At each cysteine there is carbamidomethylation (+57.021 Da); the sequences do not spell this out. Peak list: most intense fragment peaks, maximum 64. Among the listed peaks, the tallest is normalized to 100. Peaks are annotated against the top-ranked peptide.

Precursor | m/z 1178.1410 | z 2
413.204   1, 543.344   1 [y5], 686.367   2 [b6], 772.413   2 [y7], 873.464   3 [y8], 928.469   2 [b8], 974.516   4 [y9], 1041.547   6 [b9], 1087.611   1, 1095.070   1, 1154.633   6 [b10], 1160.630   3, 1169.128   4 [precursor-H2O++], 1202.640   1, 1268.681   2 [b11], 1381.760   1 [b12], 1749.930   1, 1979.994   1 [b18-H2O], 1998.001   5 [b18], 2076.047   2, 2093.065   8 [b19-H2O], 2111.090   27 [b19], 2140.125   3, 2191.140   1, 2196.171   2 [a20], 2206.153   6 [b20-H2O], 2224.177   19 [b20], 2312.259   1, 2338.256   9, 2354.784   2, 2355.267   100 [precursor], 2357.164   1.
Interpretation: TIDDLKNQILNLTTDNANILL - 99%
Elemental formula: C102H175N27O36
Precursor error: -0.8 ppm
Protein's organism: Homo sapiens
Cleavage: one end was not made by the enzyme
Residues the ladder does not order: T1-K6, N7-Q8, D15-N16, A17-N18

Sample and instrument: Origin (species): Homo sapiens. Cleavage enzyme: trypsin. For these measurements the instrument was timsTOF Pro and fragmentation was done by CID.